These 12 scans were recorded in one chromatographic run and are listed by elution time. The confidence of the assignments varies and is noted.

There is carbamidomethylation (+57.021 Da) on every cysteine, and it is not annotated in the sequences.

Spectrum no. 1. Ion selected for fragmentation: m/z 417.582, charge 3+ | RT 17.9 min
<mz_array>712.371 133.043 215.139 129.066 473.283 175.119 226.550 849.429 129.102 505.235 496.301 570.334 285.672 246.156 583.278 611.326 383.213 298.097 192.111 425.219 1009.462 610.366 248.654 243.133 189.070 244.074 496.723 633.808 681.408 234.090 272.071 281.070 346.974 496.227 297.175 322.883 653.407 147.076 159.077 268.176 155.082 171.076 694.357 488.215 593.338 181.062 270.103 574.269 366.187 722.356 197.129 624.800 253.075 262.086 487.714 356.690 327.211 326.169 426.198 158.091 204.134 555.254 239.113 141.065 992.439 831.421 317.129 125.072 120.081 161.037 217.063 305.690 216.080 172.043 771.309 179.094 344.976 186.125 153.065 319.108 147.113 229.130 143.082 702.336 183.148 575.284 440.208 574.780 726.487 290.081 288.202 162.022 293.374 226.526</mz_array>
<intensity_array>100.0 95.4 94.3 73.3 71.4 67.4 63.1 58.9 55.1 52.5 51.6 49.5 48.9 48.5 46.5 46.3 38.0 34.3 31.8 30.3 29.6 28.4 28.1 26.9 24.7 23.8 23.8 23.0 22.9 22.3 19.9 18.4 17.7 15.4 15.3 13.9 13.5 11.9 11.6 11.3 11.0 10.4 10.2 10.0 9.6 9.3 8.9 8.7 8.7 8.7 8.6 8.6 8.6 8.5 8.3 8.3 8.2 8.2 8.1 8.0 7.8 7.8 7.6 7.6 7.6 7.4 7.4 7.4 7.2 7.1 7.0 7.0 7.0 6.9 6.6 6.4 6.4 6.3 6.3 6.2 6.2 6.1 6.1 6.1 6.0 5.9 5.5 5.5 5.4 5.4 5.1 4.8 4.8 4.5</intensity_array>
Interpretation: KRPLDAPGGLAR, good
Labelled peaks: 473.283 [y5] | 175.119 [y1] | 570.334 [y6] | 285.672 [y6^2] | 246.156 [y2] | 610.366 [b5] | 681.408 [b6] | 297.175 [b5-17^2] | 653.407 [a6] | 268.176 [b2-17] | 593.338 [b5-17] | 326.169 [internal PLD] | 158.091 [y1-17] | 305.690 [b5^2] | 229.130 [y2-17]

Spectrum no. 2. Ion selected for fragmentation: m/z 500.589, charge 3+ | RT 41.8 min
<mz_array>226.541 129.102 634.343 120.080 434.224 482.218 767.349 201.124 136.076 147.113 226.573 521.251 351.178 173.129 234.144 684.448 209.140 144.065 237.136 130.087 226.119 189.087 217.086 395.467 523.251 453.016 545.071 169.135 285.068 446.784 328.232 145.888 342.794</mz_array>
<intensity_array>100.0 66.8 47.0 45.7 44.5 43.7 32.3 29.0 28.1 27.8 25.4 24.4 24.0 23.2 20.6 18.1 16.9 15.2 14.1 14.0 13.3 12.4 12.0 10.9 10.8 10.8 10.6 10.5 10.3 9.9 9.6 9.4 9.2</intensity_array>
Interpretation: HVNMLDGVTVAESK, firm
Labelled peaks: 129.102 [y1-18] | 634.343 [y6] | 434.224 [y4] | 482.218 [b4] | 767.349 [b7] | 147.113 [y1] | 351.178 [b3] | 234.144 [y2] | 209.140 [a2] | 237.136 [b2] | 130.087 [y1-17]

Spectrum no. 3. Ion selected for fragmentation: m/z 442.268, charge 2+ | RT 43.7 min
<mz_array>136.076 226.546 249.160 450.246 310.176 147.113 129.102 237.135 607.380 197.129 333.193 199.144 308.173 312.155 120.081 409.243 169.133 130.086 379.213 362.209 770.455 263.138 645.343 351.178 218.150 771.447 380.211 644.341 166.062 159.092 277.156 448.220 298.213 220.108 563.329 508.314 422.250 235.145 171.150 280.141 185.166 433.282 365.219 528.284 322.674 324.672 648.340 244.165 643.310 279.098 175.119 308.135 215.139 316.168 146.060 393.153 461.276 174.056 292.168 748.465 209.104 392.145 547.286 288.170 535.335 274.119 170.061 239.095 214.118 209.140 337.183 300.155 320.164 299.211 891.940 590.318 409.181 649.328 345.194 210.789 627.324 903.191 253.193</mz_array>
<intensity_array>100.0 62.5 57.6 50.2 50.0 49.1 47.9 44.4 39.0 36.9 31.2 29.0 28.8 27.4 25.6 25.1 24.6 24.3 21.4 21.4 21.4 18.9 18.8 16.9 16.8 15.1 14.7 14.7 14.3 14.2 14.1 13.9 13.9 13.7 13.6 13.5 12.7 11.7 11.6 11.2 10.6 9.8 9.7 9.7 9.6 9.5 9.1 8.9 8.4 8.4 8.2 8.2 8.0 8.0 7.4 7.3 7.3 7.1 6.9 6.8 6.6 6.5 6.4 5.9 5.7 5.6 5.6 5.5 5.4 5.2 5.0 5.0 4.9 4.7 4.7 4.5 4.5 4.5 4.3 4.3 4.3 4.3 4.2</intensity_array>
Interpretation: IYVVVYK, firm
Labelled peaks: 136.076 [Y immonium] | 249.160 [a2] | 310.176 [y2] | 147.113 [y1] | 129.102 [y1-18] | 607.380 [y5] | 409.243 [y3] | 130.086 [y1-17] | 362.209 [internal YVV] | 770.455 [y6] | 277.156 [b2] | 298.213 [internal VVV] | 508.314 [y4] | 461.276 [internal YVVV] | 292.168 [y2-18]
Looks chimeric with: VHAAALNPVDWK, 3+, precursor 440.91. Ions: 237.135 [b2] | 308.173 [b3] | 333.193 [y2] | 448.220 [y3] | 450.246 [b5] | 547.286 [y4] | 563.329 [b6] | 644.341 [y5]

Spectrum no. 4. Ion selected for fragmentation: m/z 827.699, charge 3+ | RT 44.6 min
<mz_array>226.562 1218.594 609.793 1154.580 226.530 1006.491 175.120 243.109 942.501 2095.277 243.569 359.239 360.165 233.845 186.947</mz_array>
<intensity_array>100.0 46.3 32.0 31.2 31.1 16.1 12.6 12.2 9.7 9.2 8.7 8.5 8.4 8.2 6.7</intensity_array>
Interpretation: GGQMASEAVNCSAPDTGNM(+15.99)EVLAR, tentative
Labelled peaks: 1218.594 [y11] | 609.793 [y11^2] | 1154.580 [y11-64] | 1006.491 [y9] | 175.120 [y1] | 243.109 [b3] | 942.501 [y9-64] | 359.239 [y3]

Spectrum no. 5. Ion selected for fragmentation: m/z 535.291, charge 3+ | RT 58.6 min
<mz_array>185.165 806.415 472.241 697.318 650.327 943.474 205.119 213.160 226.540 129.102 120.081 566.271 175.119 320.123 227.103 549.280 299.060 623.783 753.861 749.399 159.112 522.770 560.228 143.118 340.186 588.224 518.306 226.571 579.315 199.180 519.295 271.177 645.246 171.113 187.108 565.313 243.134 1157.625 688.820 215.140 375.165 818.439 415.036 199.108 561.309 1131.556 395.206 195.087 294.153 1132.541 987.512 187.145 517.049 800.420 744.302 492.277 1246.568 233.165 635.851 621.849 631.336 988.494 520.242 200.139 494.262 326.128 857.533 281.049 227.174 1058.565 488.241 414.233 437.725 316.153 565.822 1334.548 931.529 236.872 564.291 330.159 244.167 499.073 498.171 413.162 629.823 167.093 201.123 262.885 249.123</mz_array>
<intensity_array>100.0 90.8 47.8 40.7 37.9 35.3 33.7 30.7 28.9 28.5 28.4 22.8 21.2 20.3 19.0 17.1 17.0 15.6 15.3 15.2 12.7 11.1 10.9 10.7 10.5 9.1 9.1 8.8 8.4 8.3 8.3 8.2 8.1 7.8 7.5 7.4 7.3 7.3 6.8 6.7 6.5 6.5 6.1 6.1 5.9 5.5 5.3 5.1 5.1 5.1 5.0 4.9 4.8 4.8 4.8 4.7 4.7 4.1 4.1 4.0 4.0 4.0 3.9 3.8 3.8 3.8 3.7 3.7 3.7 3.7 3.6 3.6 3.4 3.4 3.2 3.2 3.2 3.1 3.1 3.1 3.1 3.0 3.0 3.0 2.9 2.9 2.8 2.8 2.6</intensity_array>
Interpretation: VAKDFKEPEILESV, good
Labelled peaks: 205.119 [y2] | 120.081 [F immonium] | 522.770 [b9^2] | 143.118 [a2] | 579.315 [b10^2] | 171.113 [b2] | 187.108 [y2-18] | 1157.625 [b10] | 818.439 [b7] | 199.108 [b4-17^2] | 561.309 [b5] | 800.420 [b7-18] | 635.851 [b11^2] | 414.233 [b4] | 316.153 [y3-18]
Looks chimeric with: VLFDGMHGVTGPYGR, 3+, precursor 535.93. Ions: 175.119 [y1] | 213.160 [b2] | 395.206 [y3] | 549.280 [y5] | 650.327 [y6] | 749.399 [y7] | 806.415 [y8] | 943.474 [y9] | 1246.568 [y12]

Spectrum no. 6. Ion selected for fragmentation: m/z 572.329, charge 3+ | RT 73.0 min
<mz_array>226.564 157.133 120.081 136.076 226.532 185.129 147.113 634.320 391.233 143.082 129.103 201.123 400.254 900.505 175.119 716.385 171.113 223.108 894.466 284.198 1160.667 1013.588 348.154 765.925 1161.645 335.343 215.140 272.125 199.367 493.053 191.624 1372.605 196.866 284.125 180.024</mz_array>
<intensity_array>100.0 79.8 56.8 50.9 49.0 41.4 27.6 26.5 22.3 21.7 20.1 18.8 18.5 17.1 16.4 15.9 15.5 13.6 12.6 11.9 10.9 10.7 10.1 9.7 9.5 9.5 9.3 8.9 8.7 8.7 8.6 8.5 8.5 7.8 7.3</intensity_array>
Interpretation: AIVAAEFIMNRVPGVK, good
Labelled peaks: 157.133 [a2] | 120.081 [F immonium] | 185.129 [b2] | 147.113 [y1] | 129.103 [y1-18] | 400.254 [y4] | 900.505 [y8] | 716.385 [y13^2] | 284.198 [b3] | 1160.667 [y10] | 1013.588 [y9] | 348.154 [internal AEF] | 765.925 [y14^2] | 272.125 [internal AAE]

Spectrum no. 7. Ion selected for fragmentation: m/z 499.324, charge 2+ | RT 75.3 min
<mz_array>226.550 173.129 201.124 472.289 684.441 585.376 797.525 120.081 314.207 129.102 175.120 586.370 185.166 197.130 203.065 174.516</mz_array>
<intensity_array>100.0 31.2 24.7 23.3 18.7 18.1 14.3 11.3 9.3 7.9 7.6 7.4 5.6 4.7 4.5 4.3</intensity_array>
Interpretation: SLLVIPSLR, firm
Labelled peaks: 173.129 [a2] | 201.124 [b2] | 472.289 [y4] | 684.441 [y6] | 585.376 [y5] | 797.525 [y7] | 314.207 [b3] | 175.120 [y1]

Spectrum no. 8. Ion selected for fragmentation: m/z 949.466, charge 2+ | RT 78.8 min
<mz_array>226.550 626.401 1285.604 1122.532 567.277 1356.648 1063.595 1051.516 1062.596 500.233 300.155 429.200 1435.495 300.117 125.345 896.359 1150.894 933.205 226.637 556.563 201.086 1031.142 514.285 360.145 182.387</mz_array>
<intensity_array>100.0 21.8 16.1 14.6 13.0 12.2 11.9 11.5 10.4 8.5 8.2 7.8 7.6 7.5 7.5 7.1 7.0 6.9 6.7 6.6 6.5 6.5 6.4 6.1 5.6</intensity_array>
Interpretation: EALDLAYAGVDNVSFEGK, good
Labelled peaks: 1285.604 [y12] | 1122.532 [y11] | 567.277 [y5] | 1356.648 [y13] | 1051.516 [y10] | 300.155 [internal ALD] | 429.200 [b4] | 201.086 [b2]

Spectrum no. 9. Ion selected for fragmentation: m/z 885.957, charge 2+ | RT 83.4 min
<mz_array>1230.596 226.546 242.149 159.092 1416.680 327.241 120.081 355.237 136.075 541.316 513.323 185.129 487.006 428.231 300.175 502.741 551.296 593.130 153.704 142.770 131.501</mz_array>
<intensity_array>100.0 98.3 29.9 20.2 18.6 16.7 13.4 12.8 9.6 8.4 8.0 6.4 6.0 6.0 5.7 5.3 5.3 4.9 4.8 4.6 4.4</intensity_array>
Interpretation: LAGLWPSTTYEYTLR, good
Labelled peaks: 1230.596 [y10] | 242.149 [b3] | 159.092 [W immonium] | 1416.680 [y11] | 327.241 [a4] | 355.237 [b4] | 136.075 [Y immonium] | 541.316 [b5] | 513.323 [a5] | 185.129 [b2] | 428.231 [internal AGLW]

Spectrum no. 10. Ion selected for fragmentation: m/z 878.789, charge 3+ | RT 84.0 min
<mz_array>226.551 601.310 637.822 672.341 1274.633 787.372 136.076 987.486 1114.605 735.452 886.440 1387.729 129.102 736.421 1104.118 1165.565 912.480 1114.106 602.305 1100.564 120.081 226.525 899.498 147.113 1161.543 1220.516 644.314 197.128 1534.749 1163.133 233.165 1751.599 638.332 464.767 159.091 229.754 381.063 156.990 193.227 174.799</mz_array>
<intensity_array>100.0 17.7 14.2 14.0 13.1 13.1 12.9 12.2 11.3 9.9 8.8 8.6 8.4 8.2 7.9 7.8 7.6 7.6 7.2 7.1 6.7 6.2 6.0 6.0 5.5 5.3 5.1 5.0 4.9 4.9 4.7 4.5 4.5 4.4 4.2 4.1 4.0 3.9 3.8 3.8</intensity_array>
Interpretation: VREVEELGYQAIFLTVDAPASGNR, good
Labelled peaks: 601.310 [y6] | 637.822 [b11^2] | 672.341 [y7] | 1274.633 [b11] | 787.372 [y8] | 136.076 [Y immonium] | 987.486 [y10] | 886.440 [y9] | 1387.729 [b12] | 912.480 [b8] | 602.305 [b10^2] | 1100.564 [y11] | 120.081 [b2-17^2]

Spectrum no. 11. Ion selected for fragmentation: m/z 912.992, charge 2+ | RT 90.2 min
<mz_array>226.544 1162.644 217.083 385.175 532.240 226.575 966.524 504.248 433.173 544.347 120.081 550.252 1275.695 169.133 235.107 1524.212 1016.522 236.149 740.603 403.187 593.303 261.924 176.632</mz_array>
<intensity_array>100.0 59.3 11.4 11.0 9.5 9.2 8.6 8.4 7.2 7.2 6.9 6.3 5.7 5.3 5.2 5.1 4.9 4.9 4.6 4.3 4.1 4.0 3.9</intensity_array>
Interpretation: TDVSFIPVSAYTGLNLK, good
Labelled peaks: 1162.644 [y11] | 217.083 [b2] | 385.175 [b4-18] | 532.240 [b5-18] | 966.524 [y9] | 544.347 [y5] | 120.081 [F immonium] | 550.252 [b5] | 235.107 [internal SF] | 403.187 [b4]

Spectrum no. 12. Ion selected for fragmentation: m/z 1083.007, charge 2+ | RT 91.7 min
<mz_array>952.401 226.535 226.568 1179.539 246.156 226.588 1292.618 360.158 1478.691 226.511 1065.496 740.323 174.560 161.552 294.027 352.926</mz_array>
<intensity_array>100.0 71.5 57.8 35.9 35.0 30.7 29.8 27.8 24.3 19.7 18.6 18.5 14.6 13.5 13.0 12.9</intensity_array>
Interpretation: LMDIDVDALNIPDTDYDAR, good
Labelled peaks: 952.401 [y8] | 1179.539 [y10] | 246.156 [y2] | 1292.618 [y11] | 360.158 [b3] | 1478.691 [y13] | 1065.496 [y9] | 740.323 [y6]

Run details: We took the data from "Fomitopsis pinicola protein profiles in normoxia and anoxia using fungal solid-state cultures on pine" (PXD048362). The sample analysed here came from Fomitopsis pinicola. Shotgun proteomics compared the brown-rot fungus Fomitopsis pinicola grown in solid-state culture on pine wood under normoxia (air) and anoxia (nitrogen). The aim was to characterise the molecular changes, including wood-degrading enzymes, induced by each atmosphere. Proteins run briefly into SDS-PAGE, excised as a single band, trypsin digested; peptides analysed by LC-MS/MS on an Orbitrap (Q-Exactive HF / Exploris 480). The peptides come from proteins digested with trypsin. Analysis was carried out on Orbitrap Exploris 480.